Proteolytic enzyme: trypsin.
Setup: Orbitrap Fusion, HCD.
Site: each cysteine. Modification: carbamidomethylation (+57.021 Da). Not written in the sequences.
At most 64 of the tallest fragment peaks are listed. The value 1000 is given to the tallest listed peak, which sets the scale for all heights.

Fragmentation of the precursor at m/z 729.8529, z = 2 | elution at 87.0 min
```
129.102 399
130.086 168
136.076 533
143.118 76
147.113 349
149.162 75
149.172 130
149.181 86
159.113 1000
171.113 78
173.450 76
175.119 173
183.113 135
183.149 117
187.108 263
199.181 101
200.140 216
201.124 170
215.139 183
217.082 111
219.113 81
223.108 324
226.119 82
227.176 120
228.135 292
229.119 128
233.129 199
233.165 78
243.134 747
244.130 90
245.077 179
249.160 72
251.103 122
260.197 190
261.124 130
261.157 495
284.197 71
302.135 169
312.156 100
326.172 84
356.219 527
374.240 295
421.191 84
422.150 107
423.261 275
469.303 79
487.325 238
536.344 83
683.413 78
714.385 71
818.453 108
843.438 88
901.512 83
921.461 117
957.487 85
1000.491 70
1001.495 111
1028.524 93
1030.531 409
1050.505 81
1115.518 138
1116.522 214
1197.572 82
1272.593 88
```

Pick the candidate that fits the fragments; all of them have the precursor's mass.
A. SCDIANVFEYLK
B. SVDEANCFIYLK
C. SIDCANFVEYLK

Candidate B.

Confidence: 99%
Peak identities:
129.102 → y1-H2O
130.086 → y1-NH3
136.076 → imm. Y
147.113 → y1
159.113 → a2
187.108 → b2
260.197 → y2
302.135 → b3
421.191 → internal CFI
422.150 → internal NCF
423.261 → y3
536.344 → y4
683.413 → y5
843.438 → y6
957.487 → y7
1028.524 → y8
1272.593 → y10